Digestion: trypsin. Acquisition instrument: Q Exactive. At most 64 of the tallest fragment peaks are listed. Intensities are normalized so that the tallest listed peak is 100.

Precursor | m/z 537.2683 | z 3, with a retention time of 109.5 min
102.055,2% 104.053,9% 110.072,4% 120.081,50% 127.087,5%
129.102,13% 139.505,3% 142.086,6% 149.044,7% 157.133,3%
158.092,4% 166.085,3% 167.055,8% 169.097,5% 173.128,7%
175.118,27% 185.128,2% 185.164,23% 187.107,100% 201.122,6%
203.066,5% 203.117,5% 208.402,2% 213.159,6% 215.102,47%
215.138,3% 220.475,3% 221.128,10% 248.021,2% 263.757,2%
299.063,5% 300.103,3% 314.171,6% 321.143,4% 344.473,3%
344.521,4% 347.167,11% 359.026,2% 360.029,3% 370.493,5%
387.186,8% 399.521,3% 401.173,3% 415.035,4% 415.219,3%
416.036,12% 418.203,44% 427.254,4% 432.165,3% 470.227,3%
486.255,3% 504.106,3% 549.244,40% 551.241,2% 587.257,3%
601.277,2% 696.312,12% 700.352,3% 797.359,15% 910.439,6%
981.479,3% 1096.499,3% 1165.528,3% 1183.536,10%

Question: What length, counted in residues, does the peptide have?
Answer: Residues: 15.

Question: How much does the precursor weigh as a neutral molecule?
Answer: M = (m/z − 1.00728) × 3 = 1608.783 Da.

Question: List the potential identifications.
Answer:
1) DVVISDALTFMAGDR (prob. 99%)

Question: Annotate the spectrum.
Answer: immonium M at 104.053, immonium F at 120.081, internal-AL-CO at 157.133, y1-NH3+ at 158.092, internal-IS-CO at 173.128, y1+ at 175.118, internal-AL at 185.128, internal-VI-CO at 185.164, a2+ at 187.107, internal-IS at 201.122, internal-SD at 203.066, internal-VI at 213.159, b2+ at 215.102, internal-LT at 215.138, b3+ at 314.171, y3+ at 347.167, internal-ISDA at 387.186, y4-NH3+ at 401.173, internal-VISD at 415.219, y4+ at 418.203, b4+ at 427.254, y5+ at 549.244, y6+ at 696.312, b7+ at 700.352, y7+ at 797.359, y8+ at 910.439, y9+ at 981.479, y10+ at 1096.499, y11-H2O+ at 1165.528, y11+ at 1183.536